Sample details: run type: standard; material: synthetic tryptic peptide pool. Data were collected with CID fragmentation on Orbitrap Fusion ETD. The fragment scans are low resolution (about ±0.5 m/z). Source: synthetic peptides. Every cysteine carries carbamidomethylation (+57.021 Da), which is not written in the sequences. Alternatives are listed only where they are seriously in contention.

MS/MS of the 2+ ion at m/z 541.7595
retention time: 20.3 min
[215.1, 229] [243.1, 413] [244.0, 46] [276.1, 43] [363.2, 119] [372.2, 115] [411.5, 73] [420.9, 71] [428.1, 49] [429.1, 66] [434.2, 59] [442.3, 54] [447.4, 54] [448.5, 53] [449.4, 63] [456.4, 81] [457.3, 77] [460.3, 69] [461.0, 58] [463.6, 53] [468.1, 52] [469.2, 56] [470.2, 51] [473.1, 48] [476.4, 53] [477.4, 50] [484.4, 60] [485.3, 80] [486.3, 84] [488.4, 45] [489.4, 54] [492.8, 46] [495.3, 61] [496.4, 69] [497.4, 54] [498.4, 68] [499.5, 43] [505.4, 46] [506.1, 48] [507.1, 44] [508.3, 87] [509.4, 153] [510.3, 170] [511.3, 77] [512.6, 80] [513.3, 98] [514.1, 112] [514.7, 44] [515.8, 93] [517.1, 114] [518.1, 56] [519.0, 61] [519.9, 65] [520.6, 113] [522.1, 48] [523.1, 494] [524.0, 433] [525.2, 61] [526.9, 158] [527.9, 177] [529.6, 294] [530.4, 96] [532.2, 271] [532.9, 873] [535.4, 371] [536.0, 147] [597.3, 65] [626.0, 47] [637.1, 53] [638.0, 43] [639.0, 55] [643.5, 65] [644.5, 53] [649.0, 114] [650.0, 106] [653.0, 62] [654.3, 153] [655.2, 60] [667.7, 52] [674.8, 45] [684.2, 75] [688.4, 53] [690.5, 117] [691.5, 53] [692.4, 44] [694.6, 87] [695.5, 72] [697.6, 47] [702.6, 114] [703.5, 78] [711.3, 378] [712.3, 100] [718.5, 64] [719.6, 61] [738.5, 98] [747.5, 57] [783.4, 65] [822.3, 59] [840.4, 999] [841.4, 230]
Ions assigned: 215.1: a2, 243.1: b2, 276.1: y2, 363.2: y3, 372.2: b3, 429.1: b4, 486.3: b5, 510.3: y4, 511.3: y4 iso1, 532.9: parent-H2O^2, 597.3: y5, 654.3: y6, 655.2: y6 iso1, 711.3: y7, 712.3: y7 iso1, 822.3: y8-H2O, 840.4: y8, 841.4: y8 iso1
Possible peptides:
1) LEEGGSFSTR - 99%
Modified residues: none
Calculated mass: 1081.5040 Da
Precursor error: +0.4 ppm
Intensity explained: 37%
Bond coverage: 7 of 9
Precursor neutral mass: 1081.504 Da
Specificity: one end was not made by the enzyme
Residues the ladder does not order: L1-E2, T9-R10